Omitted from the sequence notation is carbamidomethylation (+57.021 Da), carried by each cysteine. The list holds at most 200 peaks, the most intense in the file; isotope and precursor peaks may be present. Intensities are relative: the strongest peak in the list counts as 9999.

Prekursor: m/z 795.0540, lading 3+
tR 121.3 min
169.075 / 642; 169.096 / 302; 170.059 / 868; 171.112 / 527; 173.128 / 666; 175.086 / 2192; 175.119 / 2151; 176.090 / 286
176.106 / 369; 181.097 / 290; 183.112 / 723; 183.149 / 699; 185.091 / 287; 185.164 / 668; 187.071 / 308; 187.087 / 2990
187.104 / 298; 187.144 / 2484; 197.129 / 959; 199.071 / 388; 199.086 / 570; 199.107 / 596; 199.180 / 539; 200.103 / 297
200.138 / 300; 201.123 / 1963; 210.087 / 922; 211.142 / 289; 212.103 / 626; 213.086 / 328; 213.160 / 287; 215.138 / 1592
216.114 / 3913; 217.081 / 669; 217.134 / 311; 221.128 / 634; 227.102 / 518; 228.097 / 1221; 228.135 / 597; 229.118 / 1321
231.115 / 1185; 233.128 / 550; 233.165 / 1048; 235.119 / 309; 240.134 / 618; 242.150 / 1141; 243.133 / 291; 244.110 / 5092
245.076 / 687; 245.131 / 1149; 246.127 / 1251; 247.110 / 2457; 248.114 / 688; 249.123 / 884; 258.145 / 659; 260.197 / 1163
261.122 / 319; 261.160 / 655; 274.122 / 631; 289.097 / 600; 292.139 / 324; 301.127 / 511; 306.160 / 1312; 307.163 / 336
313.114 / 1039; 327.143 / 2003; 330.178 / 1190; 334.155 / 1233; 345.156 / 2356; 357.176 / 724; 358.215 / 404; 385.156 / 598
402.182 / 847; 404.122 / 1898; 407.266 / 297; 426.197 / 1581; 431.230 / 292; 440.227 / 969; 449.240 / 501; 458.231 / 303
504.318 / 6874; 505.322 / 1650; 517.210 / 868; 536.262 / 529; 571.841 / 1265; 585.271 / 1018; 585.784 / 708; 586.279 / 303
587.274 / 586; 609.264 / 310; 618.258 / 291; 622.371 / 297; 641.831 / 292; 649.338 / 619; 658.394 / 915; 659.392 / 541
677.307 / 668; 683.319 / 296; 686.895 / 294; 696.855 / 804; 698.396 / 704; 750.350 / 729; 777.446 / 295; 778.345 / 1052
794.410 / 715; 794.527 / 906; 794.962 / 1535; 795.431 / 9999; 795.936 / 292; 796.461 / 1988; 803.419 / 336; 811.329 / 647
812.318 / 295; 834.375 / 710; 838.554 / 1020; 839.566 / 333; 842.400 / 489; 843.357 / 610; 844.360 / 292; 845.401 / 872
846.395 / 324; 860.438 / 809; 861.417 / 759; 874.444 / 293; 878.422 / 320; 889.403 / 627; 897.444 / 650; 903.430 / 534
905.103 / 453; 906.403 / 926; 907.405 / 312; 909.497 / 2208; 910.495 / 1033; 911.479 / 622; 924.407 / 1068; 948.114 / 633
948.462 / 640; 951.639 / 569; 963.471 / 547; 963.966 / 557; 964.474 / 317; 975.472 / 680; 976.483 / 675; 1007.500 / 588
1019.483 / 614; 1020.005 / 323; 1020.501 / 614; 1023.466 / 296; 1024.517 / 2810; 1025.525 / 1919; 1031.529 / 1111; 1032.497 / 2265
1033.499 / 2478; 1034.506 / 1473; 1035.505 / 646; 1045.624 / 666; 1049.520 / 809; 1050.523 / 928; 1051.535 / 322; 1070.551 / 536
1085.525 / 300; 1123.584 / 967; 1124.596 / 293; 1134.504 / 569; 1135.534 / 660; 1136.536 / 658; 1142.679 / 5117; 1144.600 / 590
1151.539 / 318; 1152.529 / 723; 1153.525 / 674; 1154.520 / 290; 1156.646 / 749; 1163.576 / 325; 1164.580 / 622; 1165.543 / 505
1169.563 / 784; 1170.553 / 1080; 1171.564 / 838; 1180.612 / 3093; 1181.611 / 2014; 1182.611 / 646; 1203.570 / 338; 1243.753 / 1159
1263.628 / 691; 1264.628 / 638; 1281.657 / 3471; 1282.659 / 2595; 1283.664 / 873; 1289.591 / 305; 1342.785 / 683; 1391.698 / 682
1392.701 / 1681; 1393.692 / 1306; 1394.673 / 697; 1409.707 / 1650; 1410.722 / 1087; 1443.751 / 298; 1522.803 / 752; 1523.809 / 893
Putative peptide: GWTLDQCIQTGVDNPGHPFIK (confident, 99%)
Modifications: only the fixed ones | Elemental formula: C106H159N29O32S | Calculated mass: 2382.1427 Da | Precursor mass error: -1.0 ppm | Matched intensity: 36% | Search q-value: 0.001 | Species: Mus musculus | Neutral mass: 2382.140 Da | Peptide ends: one end was not made by the enzyme
What each peak is: 260.197 y2 +IK; 407.266 y3 +F; 504.318 y4 +P; 698.396 y6 +GH; 909.497 y8 +NP; 1024.517 y9 +D; 1123.584 y10 +V; 1180.612 y11 +G; 1281.657 y12 +T; 1409.707 y13 +Q; 1522.803 y14 +I; 963.471 y17 2+ +DQC; 1020.005 y18 2+ +L; 1163.576 y20 2+ +WT; 244.110 b2 +GW; 345.156 b3 +T; 1007.500 y9-NH3; 1391.698 y13-H2O; 1392.701 y13-NH3; 696.855 y13-NH3 2+; 897.444 y16-NH3 2+; 327.143 b3-H2O; 440.227 b4-H2O; 683.319 b6-H2O; 843.357 b7-H2O; 216.114 a2; 240.134 internal TGV-H2O; 258.145 internal TGV; 292.139 internal PGH; 357.176 internal LDQ; 358.215 internal PFI; 402.182 internal QCI; 404.122 internal DQC; 426.197 internal VDNP; 517.210 internal LDQC; 536.262 internal PGHPF; 505.322 y4 isotope; 844.360 b7-H2O isotope; 910.495 y8 isotope; 963.966 y17 2+ isotope; 964.474 y17 2+ 2nd isotope; 1020.501 y18 2+ isotope; 1025.525 y9 isotope; 1124.596 y10 isotope; 1181.611 y11 isotope; 1182.611 y11 2nd isotope; 1282.659 y12 isotope; 1283.664 y12 2nd isotope; 1393.692 y13-NH3 isotope; 1410.722 y13 isotope; 1523.809 y14 isotope

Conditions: Sample organism: Mus musculus. The sample: genotype: wild type. Proteolysis was carried out with trypsin. The measurements used Q Exactive Plus as the mass spectrometer and HCD for fragmentation.